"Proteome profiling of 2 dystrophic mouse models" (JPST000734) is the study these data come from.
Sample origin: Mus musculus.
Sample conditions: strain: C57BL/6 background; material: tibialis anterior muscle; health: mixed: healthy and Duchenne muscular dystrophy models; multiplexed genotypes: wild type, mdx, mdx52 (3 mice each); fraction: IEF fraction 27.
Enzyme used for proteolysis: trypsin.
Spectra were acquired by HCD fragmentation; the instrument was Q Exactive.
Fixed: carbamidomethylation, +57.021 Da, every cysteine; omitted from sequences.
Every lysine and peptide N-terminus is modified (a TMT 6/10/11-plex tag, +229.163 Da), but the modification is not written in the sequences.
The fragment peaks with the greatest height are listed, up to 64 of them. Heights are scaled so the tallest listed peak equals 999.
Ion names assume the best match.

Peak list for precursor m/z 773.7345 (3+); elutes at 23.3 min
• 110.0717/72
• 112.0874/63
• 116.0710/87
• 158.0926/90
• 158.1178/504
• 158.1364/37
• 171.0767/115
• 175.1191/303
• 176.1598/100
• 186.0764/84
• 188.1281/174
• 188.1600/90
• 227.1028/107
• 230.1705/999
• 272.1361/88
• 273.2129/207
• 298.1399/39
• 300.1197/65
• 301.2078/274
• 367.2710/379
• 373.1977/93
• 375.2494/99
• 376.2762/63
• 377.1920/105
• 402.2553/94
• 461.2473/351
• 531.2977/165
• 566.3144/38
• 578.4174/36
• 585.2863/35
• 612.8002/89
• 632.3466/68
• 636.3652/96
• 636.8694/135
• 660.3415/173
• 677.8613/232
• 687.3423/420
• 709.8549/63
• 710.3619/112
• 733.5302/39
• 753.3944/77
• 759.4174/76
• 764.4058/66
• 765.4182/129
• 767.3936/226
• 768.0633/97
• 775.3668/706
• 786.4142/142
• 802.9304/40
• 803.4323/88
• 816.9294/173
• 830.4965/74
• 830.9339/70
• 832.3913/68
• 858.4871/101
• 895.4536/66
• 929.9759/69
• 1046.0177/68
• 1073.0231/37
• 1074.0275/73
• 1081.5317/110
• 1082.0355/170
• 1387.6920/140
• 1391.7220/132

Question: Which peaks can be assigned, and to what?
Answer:
* 175.12 = y1
* 461.25 = y4
* 687.34 = y6
* 786.41 = y7
* 636.37 = y9++
* 301.21 = b1
* 402.26 = b2
* 531.30 = b3
* 660.34 = b4
* 775.37 = b5
* 832.39 = b6
* 767.39 = b10++
* 816.93 = b11++
* 929.98 = b13++
* 158.09 = y1-NH3
* 272.14 = y2-NH3
* 764.41 = y12-NH3++
* 273.21 = a1
* 632.35 = a4
* 768.06 = prec-NH3+++
* 227.10 = int(PE)
* 298.14 = int(PEA)
* 112.09 = imm(R-NH3)
* 230.17 = whole tag
* 636.87 = y9++ isotope

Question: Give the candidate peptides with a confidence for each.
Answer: ATEEDGSEQKVPEATNR (prob. 0.99)

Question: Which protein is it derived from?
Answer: Antithrombin-III (Serpinc1, P32261), residues 63 to 79.